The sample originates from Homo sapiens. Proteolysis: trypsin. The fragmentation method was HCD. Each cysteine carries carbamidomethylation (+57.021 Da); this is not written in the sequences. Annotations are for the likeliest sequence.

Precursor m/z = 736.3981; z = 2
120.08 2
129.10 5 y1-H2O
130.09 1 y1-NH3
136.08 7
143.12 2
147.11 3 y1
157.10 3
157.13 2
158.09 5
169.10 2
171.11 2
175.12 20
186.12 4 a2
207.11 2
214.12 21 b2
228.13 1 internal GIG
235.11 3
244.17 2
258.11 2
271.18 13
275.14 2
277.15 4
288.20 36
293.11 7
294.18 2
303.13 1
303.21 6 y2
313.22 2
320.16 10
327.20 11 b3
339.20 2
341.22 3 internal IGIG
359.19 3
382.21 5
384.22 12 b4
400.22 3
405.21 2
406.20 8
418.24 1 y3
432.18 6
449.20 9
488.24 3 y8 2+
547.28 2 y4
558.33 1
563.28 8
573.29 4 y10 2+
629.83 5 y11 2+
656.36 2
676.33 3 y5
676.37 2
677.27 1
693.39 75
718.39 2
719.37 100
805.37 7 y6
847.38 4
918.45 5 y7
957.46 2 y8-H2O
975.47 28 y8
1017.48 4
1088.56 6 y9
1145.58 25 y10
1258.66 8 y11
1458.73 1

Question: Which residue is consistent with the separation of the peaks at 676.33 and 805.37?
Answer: Subtraction gives 129.04, which matches the residue mass of glutamate (E) (129.04).

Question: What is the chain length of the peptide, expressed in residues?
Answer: It has 13 residues.

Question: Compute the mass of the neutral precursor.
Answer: 1470.782 Da; that is (m/z − 1.00728) times 2.

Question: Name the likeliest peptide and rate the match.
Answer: (carb)-AVIGIGIEEEDRK 90%

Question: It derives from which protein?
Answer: Pre-mRNA-processing factor 6 (PRPF6, O94906), residues 528 to 540.

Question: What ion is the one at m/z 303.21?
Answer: For m/z 303.21, the assignment is y2: the last 2 residues (RK), charge 1+.

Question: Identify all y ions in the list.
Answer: y1, y2, y3, y4, y5, y6, y7, y8, y9, y10 and y11.

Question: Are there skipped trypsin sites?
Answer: 1, after R12.